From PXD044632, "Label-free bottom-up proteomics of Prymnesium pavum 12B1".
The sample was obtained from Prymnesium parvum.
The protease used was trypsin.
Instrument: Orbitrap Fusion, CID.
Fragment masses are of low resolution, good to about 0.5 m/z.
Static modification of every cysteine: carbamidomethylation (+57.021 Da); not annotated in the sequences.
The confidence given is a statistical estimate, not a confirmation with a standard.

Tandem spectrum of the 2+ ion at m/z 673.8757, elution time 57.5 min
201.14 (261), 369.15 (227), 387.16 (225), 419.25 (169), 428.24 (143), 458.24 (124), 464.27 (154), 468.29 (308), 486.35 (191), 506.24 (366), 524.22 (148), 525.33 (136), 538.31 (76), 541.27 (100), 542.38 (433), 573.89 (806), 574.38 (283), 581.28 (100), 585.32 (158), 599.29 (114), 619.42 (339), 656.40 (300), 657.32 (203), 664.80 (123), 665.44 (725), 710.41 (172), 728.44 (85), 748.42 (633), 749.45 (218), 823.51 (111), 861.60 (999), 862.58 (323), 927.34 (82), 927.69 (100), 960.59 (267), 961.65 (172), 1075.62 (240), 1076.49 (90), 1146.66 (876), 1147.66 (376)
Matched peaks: 419.25 y4, 506.24 y5, 619.42 y6, 748.42 y7, 861.60 y8, 960.59 y9, 1075.62 y10, 538.31 y10++, 1146.66 y11, 573.89 y11++, 201.14 b2, 387.16 b4, 486.35 b5, 599.29 b6, 728.44 b7, 369.15 b4-H2O, 468.29 b5-H2O, 581.28 b6-H2O, 710.41 b7-H2O, 823.51 b8-H2O, 458.24 a5, 664.80 precursor-H2O++, 749.45 y7 isotope, 862.58 y8 isotope, 961.65 y9 isotope, 1076.49 y10 isotope, 1147.66 y11 isotope
Plausible peptides:
1) TVADVIEISSGKK | 0.99
Modifications: none; Elemental formula: C58H103N15O21; Calculated mass: 1345.7453 Da; Precursor error: -6.3 ppm; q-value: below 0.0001; From protein: Plasma membrane ATPase (AB1Y20_014485, A0AB34IDV0); Species: Prymnesium parvum; Neutral mass: 1345.737 Da; Order not shown by the fragments: T1-V2, S10-K13